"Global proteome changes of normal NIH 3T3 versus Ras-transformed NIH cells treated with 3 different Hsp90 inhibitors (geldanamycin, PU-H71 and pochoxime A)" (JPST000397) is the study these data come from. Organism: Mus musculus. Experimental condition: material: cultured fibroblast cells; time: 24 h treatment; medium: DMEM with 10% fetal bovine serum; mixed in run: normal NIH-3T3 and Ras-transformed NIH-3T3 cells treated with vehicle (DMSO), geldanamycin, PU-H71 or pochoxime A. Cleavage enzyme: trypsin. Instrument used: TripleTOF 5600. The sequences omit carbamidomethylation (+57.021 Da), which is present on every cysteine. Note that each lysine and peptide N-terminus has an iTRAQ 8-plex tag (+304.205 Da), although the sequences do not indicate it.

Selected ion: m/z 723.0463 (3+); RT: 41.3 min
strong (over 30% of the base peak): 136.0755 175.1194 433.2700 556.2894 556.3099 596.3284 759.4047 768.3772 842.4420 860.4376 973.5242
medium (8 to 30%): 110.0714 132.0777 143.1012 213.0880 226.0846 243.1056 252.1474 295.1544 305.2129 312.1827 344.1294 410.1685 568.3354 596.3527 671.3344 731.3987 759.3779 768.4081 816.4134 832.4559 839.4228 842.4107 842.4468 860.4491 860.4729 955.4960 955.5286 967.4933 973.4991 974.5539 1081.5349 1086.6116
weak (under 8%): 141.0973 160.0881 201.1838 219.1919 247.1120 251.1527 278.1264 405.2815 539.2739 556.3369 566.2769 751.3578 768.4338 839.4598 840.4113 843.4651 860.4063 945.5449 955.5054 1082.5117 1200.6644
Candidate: QYYTLLNQAPDMLHR (secure)
Mods: only the fixed ones | Formula: C90[13C]7H151N26[15N]O27S | Monoisotopic mass: 2166.1199 Da | Mass error: -1.3 ppm | Explained intensity: 65% | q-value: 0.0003 | Species: Mus musculus | Order not fixed by the main ion series: M12-L13
What each peak is: {"immonium H": 110.07, "immonium Y": 136.08, "y1": 175.12, "PD internal": 213.09, "LH internal": 251.15, "y2-NH3": 295.15, "tag ion": 305.21, "y2": 312.18, "PDM internal": 344.13, "a1": 405.28, "b1": 433.27, "y4-NH3": 539.27, "y4": 556.31, "a2": 568.34, "b2": 596.33, "y5": 671.33, "a3": 731.40, "y6-NH3": 751.36, "b3": 759.40, "y6": 768.38, "a4": 832.46, "y7": 839.42, "b4-H2O": 842.44, "b4": 860.45, "a5": 945.54, "b5-H2O": 955.53, "y8": 967.49, "b5": 973.52, "y9": 1081.53, "b6": 1086.61, "b7": 1200.66}